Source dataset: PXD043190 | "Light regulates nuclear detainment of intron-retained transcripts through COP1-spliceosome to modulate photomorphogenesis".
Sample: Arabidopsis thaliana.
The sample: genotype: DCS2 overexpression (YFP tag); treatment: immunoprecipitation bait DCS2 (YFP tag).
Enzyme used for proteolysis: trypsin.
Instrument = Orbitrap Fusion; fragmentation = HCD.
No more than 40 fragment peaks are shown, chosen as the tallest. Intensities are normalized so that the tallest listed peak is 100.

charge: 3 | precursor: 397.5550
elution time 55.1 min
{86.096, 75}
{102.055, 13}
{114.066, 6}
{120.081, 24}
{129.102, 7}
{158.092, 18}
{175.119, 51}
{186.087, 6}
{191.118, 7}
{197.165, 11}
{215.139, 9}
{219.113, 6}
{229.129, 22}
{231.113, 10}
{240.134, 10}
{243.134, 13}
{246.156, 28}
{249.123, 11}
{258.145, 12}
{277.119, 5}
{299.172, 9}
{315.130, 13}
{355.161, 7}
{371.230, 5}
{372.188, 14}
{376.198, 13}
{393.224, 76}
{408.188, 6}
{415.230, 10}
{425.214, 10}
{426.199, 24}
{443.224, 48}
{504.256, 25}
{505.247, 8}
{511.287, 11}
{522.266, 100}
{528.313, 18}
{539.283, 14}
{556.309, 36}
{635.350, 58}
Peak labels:
86.10 imm L/I
102.06 imm E
120.08 imm F
158.09 y1-NH3
175.12 y1
186.09 NA internal
191.12 FA-CO internal
215.14 LE-CO internal
219.11 FA internal
229.13 y2-NH3
240.13 b2-H2O
243.13 LE internal
246.16 y2
249.12 EF-CO internal
258.15 b2
277.12 EF internal
299.17 NAL internal
315.13 ENA internal
355.16 b3-NH3
372.19 b3
376.20 y3-NH3
393.22 y3
415.23 a4
425.21 b4-H2O
426.20 b4-NH3
443.22 b4
504.26 y4-H2O
522.27 y4
528.31 a5
539.28 b5-NH3
556.31 b5
635.35 y5
Candidates:
#1 KENALLEFAR (confidence 0.99)
Modifications: none | Molecular formula: C53H87N15O16 | Calculated mass: 1189.6455 Da | Error: -2.0 ppm | Bonds covered: 8 of 9 | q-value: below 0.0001 | Measured neutral mass: 1189.643 Da | Order not fixed by the main ion series: K1-E2